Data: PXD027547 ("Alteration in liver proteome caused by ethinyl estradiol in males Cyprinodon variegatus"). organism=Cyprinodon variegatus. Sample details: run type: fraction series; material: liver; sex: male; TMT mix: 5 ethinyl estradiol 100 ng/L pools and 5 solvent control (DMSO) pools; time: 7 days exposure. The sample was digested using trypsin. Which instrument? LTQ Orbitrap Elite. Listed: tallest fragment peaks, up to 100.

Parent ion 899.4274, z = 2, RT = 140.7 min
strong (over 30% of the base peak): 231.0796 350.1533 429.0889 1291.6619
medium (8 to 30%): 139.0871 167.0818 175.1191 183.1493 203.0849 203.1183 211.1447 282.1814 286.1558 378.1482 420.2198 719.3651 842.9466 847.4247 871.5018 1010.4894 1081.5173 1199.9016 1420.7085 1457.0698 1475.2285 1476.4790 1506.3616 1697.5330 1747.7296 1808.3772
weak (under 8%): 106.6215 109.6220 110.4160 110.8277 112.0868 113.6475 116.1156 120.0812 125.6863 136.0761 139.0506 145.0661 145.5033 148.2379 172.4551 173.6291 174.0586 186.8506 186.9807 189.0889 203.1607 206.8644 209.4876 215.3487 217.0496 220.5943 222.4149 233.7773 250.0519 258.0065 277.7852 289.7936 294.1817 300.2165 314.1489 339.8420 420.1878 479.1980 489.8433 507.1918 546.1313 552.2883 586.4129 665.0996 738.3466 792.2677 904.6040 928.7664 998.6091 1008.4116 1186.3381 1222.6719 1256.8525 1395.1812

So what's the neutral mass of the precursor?
That works out to 1796.840 Da: (m/z − 1.00728) × 2.

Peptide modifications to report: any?
Yes, it has acetylation on the N-terminus.

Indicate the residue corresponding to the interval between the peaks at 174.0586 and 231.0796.
Delta = 57.0210; match: glycine (G) (residue mass 57.0215).

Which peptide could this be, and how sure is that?
(ac)-MGFEPLAYQGLETGSR
Reliability: 0.99

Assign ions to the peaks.
mz,ion
350.1533,a(3)
231.0796,b(2)
1291.6619,y(12)
203.0849,a(2)
378.1482,b(3)
420.2198,y(4)
1010.4894,y(9)
183.1493,int(PL-CO)
1081.5173,y(10)
719.3651,y(7)
847.4247,y(8)
282.1814,int(PLA)
211.1447,int(PL)
175.1191,y(1)
1420.7085,y(13)
420.1878,int(AYQG)
136.0761,immonium Y
112.0868,immonium R-NH3
507.1918,b(4)
479.1980,a(4)
174.0586,b(1)
120.0812,immonium F

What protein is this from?
4-hydroxyphenylpyruvate dioxygenase (A0A3Q2E635), residues 40 to 55; the same sequence is also encoded elsewhere (other genes: 2).